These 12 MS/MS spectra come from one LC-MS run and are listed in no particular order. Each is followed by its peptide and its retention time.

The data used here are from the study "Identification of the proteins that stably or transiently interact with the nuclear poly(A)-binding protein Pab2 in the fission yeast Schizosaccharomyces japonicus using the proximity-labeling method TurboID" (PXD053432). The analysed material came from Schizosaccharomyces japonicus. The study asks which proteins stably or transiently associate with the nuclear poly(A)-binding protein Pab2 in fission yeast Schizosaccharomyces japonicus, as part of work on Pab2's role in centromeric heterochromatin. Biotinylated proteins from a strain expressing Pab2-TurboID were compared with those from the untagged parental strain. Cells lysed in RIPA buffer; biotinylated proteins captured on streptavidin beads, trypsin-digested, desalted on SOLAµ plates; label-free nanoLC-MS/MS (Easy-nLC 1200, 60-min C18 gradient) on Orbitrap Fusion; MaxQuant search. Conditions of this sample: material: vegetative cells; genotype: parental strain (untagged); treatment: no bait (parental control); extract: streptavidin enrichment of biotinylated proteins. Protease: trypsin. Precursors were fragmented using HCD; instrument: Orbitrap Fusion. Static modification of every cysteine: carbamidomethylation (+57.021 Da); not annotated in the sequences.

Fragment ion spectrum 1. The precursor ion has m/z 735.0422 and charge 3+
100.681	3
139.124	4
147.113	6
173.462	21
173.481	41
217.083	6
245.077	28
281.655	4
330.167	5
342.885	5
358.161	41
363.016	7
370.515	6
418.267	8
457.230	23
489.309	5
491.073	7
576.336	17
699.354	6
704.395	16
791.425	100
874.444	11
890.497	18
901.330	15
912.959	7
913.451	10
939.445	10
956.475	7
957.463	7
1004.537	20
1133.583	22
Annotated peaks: y_1 147.113, a_2 217.083, b_2 245.077, a_3 330.167, b_3 358.161, y_4 418.267, b_4 457.230, y_5 489.309, y_6 576.336, b_6 699.354, y_7 704.395, y_8 791.425, y_9 890.497, b_9-H2O 939.445, b_9 957.463, y_10 1004.537, y_11 1133.583
Rank 1: DELVLEGNSLENVSQSAASIK
Reliability: 99%
tR = 48.8 min

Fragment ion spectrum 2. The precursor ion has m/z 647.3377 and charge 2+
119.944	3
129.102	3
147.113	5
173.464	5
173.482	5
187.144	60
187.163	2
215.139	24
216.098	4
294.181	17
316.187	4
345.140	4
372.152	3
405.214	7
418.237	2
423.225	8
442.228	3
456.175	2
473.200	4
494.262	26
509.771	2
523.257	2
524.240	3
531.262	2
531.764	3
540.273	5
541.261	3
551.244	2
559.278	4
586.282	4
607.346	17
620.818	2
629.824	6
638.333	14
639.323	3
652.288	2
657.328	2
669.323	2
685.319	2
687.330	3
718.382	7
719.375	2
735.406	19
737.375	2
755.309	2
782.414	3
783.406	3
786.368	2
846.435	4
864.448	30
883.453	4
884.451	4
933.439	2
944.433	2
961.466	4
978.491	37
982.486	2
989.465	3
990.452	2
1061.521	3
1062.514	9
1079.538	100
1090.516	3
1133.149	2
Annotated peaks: y_1-H2O 129.102, y_1 147.113, a_2 187.144, b_2 215.139, int(TN) 216.098, y_2 294.181, b_3 316.187, int(TNE) 345.140, int(NEQ) 372.152, y_3-H2O 405.214, y_3 423.225, int(EQIA) 442.228, int(TNEQ) 473.200, y_4 494.262, y_9-H2O 2+ 531.262, y_9-NH3 2+ 531.764, y_9 2+ 540.273, b_5-H2O 541.261, b_5 559.278, y_5 607.346, precursor-H2O 2+ 638.333, b_6-H2O 669.323, b_6 687.330, y_6-NH3 718.382, y_6 735.406, y_7-H2O 846.435, y_7 864.448, y_8-NH3 961.466, y_8 978.491, b_9-H2O 982.486, y_9-H2O 1061.521, y_9-NH3 1062.514, y_9 1079.538
Rank 1: TLTNEQIAEFK
Reliability: 99%
tR = 35.3 min

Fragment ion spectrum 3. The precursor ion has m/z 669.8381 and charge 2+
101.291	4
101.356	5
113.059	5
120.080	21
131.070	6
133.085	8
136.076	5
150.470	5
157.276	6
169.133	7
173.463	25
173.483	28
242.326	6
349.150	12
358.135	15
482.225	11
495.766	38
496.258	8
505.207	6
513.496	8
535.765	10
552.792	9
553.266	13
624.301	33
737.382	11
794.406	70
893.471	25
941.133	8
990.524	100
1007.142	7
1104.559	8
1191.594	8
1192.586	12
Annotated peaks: imm F 120.080, imm Y 136.076, b_3 349.150, y_4 482.225, y_10 2+ 495.766, y_11 2+ 552.792, y_5 553.266, y_6 624.301, y_7 737.382, y_8 794.406, y_9 893.471, y_10 990.524, y_11 1104.559, y_12 1191.594
Rank 1: FSNPVGLAAGYDK
Reliability: 99%
tR = 40.0 min

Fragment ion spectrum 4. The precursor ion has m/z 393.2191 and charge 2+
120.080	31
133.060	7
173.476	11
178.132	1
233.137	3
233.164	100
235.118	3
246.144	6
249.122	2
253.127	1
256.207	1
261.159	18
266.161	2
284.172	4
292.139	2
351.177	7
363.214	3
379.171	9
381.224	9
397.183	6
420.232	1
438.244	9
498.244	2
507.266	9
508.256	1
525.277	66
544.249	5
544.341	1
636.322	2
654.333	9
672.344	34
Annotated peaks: imm F 120.080, a_2 233.164, int(PH) 235.118, b_2 261.159, y_2-H2O 266.161, y_2 284.172, int(GPH) 292.139, y_3-H2O 363.214, int(SGPH) 379.171, y_3 381.224, y_4-H2O 420.232, y_4 438.244, y_5-H2O 507.266, y_5 525.277, y_6-H2O 654.333, y_6 672.344
Rank 1: LFSGPHK
Reliability: 99%
tR = 15.4 min

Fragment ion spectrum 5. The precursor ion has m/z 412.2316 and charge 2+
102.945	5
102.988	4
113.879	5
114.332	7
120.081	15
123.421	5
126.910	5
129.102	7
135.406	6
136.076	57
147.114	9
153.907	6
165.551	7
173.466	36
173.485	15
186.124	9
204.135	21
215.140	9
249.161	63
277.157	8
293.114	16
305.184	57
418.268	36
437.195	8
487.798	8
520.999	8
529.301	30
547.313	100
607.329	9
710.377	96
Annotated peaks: y_1-H2O 129.102, imm Y 136.076, y_1 147.114, y_2-H2O 186.124, y_2 204.135, int(LT) 215.140, a_2 249.161, b_2 277.157, int(YE) 293.114, y_3 305.184, y_4 418.268, y_5-H2O 529.301, y_5 547.313, y_6 710.377
Rank 1: LYELTGK
Reliability: 99%
tR = 26.2 min

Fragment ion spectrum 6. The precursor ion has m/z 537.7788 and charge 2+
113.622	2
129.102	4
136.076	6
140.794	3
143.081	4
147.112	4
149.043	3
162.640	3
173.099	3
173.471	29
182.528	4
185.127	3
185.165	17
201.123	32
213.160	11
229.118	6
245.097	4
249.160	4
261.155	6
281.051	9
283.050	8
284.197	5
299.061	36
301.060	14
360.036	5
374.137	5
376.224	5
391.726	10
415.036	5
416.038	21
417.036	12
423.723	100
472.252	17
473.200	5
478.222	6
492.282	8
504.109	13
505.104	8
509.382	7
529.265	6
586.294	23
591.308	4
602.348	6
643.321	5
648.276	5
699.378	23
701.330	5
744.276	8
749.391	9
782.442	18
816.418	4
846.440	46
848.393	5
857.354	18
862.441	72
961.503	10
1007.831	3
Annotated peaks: y_1-H2O 129.102, y_1 147.112, a_2 201.123, b_2 229.118, y_2 261.155, int(PM[+15.9949]E) 374.137, y_7-CH4SO 2+ 391.726, y_7 2+ 423.723, b_4 473.200, precursor-NH3 2+ 529.265, y_5 602.348, b_6 701.330, y_6 749.391, y_7-CH4SO 782.442, y_7 846.440
Rank 1: DLPM[+15.9949]EVLNK
Reliability: 99%
Probably co-isolated: IVYLNPEAR, charge 2, m/z 537.80; its peaks: b_2 213.160, b_3 376.224, y_4 472.252, y_5 586.294, y_6 699.378, y_7 862.441, y_8 961.503
tR = 32.4 min

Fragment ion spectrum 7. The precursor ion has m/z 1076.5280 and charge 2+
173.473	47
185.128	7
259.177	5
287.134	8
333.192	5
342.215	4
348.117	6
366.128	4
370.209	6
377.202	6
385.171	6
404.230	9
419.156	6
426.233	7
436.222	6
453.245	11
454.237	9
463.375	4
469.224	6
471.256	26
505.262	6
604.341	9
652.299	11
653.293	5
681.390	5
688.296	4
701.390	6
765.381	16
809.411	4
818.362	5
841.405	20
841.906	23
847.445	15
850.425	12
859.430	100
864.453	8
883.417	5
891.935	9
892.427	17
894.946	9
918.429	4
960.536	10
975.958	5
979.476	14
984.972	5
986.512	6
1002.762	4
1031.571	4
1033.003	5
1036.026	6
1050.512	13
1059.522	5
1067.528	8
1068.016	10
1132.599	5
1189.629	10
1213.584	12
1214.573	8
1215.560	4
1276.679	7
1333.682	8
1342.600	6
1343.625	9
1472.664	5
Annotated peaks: b_2 185.128, int(GQT) 287.134, a_4 342.215, b_4 370.209, y_3 377.202, b_5-H2O 453.245, b_5 471.256, y_4 505.262, y_5 652.299, b_7 681.390, y_6 765.381, y_14 2+ 841.405, y_14 2+ isotope 841.906, y_7 864.453, y_15-NH3 2+ 883.417, y_15 2+ 891.935, y_17-NH3 2+ 975.958, y_8 979.476, y_9-CH4SO 986.512, y_9 1050.512, precursor-H2O 2+ 1067.528, precursor-NH3 2+ 1068.016, y_10 1213.584
Rank 1: ALGQTPIEEYADVLM[+15.9949]QTEK
Reliability: 99%
Probably co-isolated: YDSAPATDGSGTALGWTVAWK, charge 2, m/z 1077.51; its peaks: y_2 333.192, b_3 366.128, y_3 404.230, y_7 847.445, y_8 960.536, y_9 1031.571, y_13 1333.682
tR = 57.4 min

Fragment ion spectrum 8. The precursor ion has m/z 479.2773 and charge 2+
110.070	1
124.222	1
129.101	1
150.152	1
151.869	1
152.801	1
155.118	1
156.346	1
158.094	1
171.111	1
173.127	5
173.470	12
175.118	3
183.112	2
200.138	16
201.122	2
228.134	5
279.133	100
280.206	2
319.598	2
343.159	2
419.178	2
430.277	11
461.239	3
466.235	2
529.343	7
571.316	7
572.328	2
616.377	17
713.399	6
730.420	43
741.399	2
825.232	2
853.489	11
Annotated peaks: y_1-NH3 158.094, y_1 175.118, a_2 200.138, b_2 228.134, y_4 430.277, y_5 529.343, y_6 616.377, y_7-NH3 713.399, y_7 730.420
Rank 1: NLNSVALAR
Reliability: 99%
tR = 26.8 min

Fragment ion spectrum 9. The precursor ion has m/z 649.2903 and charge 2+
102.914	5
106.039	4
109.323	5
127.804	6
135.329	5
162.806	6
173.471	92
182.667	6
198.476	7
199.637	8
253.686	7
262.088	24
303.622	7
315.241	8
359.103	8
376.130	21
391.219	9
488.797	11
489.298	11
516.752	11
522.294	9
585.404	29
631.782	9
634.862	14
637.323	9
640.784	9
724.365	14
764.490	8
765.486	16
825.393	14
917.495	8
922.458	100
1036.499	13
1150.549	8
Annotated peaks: b_2 262.088, b_3-NH3 359.103, b_3 376.130, y_4 522.294, y_5 637.323, precursor-NH3 2+ 640.784, y_6 724.365, y_7 825.393, y_8 922.458, y_9 1036.499, y_10 1150.549
Rank 1: M[+15.9949]NNPTSDVFEK
Reliability: 99%
tR = 26.8 min

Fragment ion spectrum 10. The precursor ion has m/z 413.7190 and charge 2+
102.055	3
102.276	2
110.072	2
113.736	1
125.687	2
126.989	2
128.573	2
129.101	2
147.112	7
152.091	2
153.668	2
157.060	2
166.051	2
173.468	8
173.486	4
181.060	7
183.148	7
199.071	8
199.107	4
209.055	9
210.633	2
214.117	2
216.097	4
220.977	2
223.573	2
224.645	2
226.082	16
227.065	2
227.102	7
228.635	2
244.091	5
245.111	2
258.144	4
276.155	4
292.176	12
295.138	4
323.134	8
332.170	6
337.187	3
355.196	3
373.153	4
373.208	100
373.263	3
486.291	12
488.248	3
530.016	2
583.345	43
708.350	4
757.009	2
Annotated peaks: a_1 102.055, y_1-H2O 129.101, y_1 147.112, int(PE-CO) 199.107, a_2 216.097, b_2-H2O 226.082, b_2-NH3 227.065, int(PE) 227.102, b_2 244.091, y_2-H2O 258.144, y_2 276.155, y_5 2+ 292.176, b_3-H2O 323.134, y_3-H2O 355.196, y_3 373.208, y_4 486.291, y_5 583.345
Rank 1: ENPLPEK
Reliability: 99%
tR = 16.0 min

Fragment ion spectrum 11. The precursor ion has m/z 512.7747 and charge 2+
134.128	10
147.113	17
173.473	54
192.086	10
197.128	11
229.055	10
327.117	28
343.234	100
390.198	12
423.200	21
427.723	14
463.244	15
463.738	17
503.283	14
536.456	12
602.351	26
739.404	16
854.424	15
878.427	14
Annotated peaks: y_1 147.113, y_3 390.198, b_4 423.200, y_7 2+ 427.723, y_8 2+ 463.244, y_4 503.283, y_5 602.351, y_6 739.404, y_7 854.424, b_8 878.427
Rank 1: VADHVINEK
Reliability: 99%
tR = 13.6 min

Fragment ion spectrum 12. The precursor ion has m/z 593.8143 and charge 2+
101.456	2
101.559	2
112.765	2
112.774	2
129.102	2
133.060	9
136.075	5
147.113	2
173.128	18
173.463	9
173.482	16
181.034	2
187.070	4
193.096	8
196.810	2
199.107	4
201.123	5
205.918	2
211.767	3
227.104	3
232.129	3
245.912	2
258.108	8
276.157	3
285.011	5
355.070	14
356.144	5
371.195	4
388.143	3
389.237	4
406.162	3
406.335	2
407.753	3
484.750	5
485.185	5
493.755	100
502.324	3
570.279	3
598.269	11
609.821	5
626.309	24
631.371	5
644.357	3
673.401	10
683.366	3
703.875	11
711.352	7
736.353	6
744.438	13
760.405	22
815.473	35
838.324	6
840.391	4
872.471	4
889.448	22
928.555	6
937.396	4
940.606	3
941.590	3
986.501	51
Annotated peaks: y_1-H2O 129.102, y_1 147.113, a_2 173.128, int(PE-CO) 199.107, b_2 201.123, int(PE) 227.104, y_2 276.157, int(PEE) 356.144, y_3 389.237, y_8-H2O 2+ 484.750, int(PEEE) 485.185, y_8 2+ 493.755, y_4 502.324, int(PEEEL) 598.269, y_5 631.371, int(PEEELI) 711.352, y_6 760.405, y_7 889.448, y_8 986.501
Rank 1: SLPEEELIEK
Reliability: 99%
tR = 36.7 min